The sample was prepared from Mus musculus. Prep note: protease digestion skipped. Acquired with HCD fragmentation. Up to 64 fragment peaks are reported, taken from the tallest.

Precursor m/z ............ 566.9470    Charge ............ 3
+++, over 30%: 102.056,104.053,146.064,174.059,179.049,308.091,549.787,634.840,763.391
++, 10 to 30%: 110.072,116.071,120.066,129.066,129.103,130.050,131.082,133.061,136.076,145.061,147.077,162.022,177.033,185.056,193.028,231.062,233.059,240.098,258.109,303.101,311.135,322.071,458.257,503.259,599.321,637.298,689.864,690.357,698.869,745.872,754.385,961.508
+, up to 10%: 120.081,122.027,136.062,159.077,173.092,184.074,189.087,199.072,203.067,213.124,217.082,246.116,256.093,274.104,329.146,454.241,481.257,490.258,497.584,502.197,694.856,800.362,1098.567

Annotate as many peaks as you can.
a1 = 146.064, b1 = 174.059, immonium M = 104.053, y10 2+ = 549.787, y14 2+ = 763.391, y12 2+ = 634.840, y1-H2O = 102.056, immonium H = 110.072, internal EQ-H2O = 240.098, y14-H2O 2+ = 754.385, y13-NH3 2+ = 690.357, y1 = 120.066, y9 = 961.508, internal EQA-H2O = 311.135, y13 2+ = 698.869, y11 2+ = 599.321, internal EQ = 258.109, y13-H2O 2+ = 689.864, b2 = 303.101, y9 2+ = 481.257, y10 = 1098.567, internal GES-H2O = 256.093, internal EQA = 329.146, internal GES = 274.104, internal ES-H2O = 199.072, internal ES-CO = 189.087, internal ES = 217.082, b4 = 502.197

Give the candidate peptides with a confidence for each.
[Acetyl]-MEQAVHGESKRGQVT (prob. 0.99)

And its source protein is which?
Sterol-4-alpha-carboxylate 3-dehydrogenase, decarboxylating (Nsdhl, Q9R1J0), residues 1 to 15.

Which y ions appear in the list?
y1, y9, y10, y11, y12, y13 and y14.

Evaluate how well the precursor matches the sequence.
Expected m/z 566.9458; deviation +2.1 ppm.